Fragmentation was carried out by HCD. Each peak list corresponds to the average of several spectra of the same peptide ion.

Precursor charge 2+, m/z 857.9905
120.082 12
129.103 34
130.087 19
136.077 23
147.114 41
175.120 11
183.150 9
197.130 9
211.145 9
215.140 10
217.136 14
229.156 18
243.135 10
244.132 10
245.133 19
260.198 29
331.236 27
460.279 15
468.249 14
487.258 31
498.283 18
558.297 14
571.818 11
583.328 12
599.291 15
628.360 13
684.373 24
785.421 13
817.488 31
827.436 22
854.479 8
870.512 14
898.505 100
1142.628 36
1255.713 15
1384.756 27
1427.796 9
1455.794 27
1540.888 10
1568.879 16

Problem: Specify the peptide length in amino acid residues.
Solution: Its length is 15 residues.

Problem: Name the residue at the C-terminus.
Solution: Residue: lysine (K).

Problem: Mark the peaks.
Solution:
898.51 → b8
147.11 → y1
1142.63 → b10
129.10 → y1-18
487.26 → internal PFLE
817.49 → y7
260.20 → y2
1384.76 → b12
331.24 → y3
1455.79 → b13
684.37 → b6
245.13 → internal PF
130.09 → y1-17
498.28 → b9^2
1568.88 → b14
460.28 → y4
1255.71 → b11
217.14 → internal PF-28
870.51 → a8
558.30 → internal PFLEA
785.42 → b7
628.36 → b11^2
120.08 → F immonium
571.82 → b10^2
243.14 → internal LE
1540.89 → a14
215.14 → internal TI
1427.80 → a13
183.15 → internal IP-28
197.13 → internal TI-18
211.15 → internal IP

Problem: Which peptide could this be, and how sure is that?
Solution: AVLREDTIPFLEALK
Conf.: confident

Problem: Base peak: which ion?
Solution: That's b8 at m/z 898.505, in other words the first 8 residues (AVLREDTI), charge 1+.

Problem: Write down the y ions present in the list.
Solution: y1, y2, y3, y4 and y7.

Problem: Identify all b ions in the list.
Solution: b6, b7, b8, b9, b10, b11, b12, b13 and b14.

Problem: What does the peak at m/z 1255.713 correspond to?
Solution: The ion at m/z 1255.713 is b11, corresponding to the first 11 residues (AVLREDTIPFL), charge 1+.